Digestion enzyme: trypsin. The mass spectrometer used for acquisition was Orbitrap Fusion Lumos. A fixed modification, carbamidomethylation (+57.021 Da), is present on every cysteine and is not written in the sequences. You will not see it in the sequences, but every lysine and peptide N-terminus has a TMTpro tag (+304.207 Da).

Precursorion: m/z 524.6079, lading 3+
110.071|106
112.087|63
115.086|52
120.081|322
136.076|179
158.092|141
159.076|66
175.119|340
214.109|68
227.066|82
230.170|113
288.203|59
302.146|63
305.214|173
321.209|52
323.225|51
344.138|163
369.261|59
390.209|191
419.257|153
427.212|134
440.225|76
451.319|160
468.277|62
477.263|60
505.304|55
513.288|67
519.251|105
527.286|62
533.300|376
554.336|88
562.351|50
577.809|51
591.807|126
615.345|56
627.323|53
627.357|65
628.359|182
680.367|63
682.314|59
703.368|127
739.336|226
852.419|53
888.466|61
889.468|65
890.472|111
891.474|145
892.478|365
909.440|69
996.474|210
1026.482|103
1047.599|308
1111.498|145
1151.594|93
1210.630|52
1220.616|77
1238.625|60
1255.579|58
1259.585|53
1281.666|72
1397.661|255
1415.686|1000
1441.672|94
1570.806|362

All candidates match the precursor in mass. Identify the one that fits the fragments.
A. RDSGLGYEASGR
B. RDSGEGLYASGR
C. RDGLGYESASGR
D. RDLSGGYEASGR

A, peptide RDSGLGYEASGR. b and y ions matched: 12 for A, 8 for B, 6 for C and 10 for D.

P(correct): 0.99
Marked peaks:
y1: 175.119
y7: 739.336
y10: 996.474
y4: 390.209
immonium Y: 136.076
tag ion: 305.214
y11: 1111.498
y1-NH3: 158.092
b4-NH3: 703.368
b8++: 591.807
y5: 519.251
y9: 909.440
immonium R-NH3: 112.087
y3-NH3: 302.146
b7++: 527.286
y6: 682.314
b9++: 627.323
y8: 852.419